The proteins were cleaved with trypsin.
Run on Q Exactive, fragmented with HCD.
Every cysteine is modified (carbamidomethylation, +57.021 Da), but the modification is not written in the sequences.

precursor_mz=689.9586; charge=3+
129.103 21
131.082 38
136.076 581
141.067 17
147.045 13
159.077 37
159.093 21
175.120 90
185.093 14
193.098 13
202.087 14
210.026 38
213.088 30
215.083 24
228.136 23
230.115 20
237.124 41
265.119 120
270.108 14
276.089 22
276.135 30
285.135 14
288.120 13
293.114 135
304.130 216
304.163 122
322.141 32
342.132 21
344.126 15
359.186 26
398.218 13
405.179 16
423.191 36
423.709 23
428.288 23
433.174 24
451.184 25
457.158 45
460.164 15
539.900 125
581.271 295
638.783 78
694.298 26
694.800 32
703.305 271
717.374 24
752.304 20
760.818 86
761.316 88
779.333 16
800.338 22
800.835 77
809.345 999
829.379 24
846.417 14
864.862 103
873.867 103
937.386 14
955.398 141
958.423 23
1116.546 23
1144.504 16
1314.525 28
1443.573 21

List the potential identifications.
GTYEPDEDWEEQREER
Confidence in the match: firm

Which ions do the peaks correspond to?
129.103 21 unknown
131.082 38 a(2)
136.076 581 immonium Y
141.067 17 b(2)-H2O
147.045 13 unknown
159.077 37 b(2)
159.093 21 immonium W
175.120 90 y(1)
185.093 14 int. PD-CO
193.098 13 unknown
202.087 14 unknown
210.026 38 unknown
213.088 30 int. PD
215.083 24 unknown
228.136 23 unknown
230.115 20 unknown
237.124 41 int. TY-CO
265.119 120 int. TY
270.108 14 unknown
276.089 22 unknown
276.135 30 unknown
285.135 14 unknown
288.120 13 unknown
293.114 135 int. YE
304.130 216 b(3)-H2O
304.163 122 y(2)
322.141 32 b(3)
342.132 21 int. EPD
344.126 15 unknown
359.186 26 y(5)++
398.218 13 unknown
405.179 16 unknown
423.191 36 a(4)
423.709 23 y(6)++
428.288 23 unknown
433.174 24 b(4)-H2O
451.184 25 b(4)
457.158 45 int. PDED
460.164 15 unknown
539.900 125 unknown
581.271 295 y(8)++
638.783 78 y(9)++
694.298 26 y(10)-H2O++
694.800 32 y(10)-H2O++ M+1
703.305 271 y(10)++
717.374 24 unknown
752.304 20 y(11)-NH3++
760.818 86 y(11)++
761.316 88 y(11)++ M+1
779.333 16 unknown
800.338 22 y(12)-H2O++
800.835 77 y(12)-NH3++
809.345 999 y(12)++
829.379 24 y(6)-NH3
846.417 14 y(6)
864.862 103 y(13)-H2O++
873.867 103 y(13)++
937.386 14 unknown
955.398 141 y(14)++
958.423 23 y(7)-NH3
1116.546 23 unknown
1144.504 16 y(8)-NH3
1314.525 28 unknown
1443.573 21 unknown

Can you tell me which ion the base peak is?
The ion y(12)++ accounts for m/z 809.345: the last 12 residues (PDEDWEEQREER), charge 2+.